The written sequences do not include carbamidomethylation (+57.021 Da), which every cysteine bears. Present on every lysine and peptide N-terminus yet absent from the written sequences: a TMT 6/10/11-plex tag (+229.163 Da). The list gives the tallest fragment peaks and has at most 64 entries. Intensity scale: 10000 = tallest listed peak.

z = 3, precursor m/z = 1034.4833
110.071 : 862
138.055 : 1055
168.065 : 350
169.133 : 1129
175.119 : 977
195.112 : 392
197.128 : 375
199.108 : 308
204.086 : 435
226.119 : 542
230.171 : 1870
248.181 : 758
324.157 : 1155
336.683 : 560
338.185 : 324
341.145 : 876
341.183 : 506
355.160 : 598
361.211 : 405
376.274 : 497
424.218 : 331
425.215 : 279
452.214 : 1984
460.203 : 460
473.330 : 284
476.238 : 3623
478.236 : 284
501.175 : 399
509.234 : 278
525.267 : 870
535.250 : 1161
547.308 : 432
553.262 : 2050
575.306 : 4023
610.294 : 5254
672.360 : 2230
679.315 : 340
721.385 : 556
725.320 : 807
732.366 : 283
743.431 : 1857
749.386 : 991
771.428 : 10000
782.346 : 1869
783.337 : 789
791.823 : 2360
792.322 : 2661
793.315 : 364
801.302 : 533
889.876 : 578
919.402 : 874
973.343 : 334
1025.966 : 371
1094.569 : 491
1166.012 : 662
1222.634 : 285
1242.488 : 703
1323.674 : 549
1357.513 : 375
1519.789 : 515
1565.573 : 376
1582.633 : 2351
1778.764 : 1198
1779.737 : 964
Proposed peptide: MDVPVPPEQTPVPQDCYHGN(deam)GQSYR (very high)
Modifications: deamidation on N20; Chemical formula: C131[13C]4H202N35[15N]O44S2; Calculated monoisotopic mass: 3100.4222 Da; Cleavages seen: 18 of 24; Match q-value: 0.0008; Protein: Plasminogen (PLG, P06868); Position in protein: 369-393; Organism: Bos taurus; Measured neutral mass: 3100.428 Da
Annotation: imm. H = 110.071 | int. VP-CO = 169.133 | y1 = 175.119 | int. PP = 195.112 | int. VP = 197.128 | int. TP = 199.108 | int. PQ = 226.119 | whole tag = 230.171 | int. PPE = 324.157 | y2 = 338.185 | int. PQD = 341.145 | int. PEQ = 355.160 | b1 = 361.211 | y3 = 425.215 | int. PPEQ = 452.214 | y8^2 = 460.203 | b2 = 476.238 | int. PQDC = 501.175 | a3 = 547.308 | int. PPEQT = 553.262 | b3 = 575.306 | y5 = 610.294 | b4 = 672.360 | y6 = 725.320 | a5 = 743.431 | b5 = 771.428 | y7 = 782.346 | y13^2 = 791.823 | y13^2 M+1 = 792.322 | int. PQDCYH = 801.302 | y15^2 = 889.876 | y8 = 919.402 | b8 = 1094.569 | y20^2 = 1166.012 | b9 = 1222.634 | y10 = 1242.488 | b10 = 1323.674 | y11 = 1357.513 | b12 = 1519.789 | y13 = 1582.633 | y15 = 1778.764

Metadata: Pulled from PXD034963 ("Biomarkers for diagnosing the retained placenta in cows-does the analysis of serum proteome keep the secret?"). The material is from Bos taurus. Recorded for this sample: material: serum; time: 12-24 h after calving; mixed groups: retained placenta and physiologic puerperium samples plus pooled internal standard. Proteins were subjected to digestion with trypsin. The measurements were made on Q Exactive.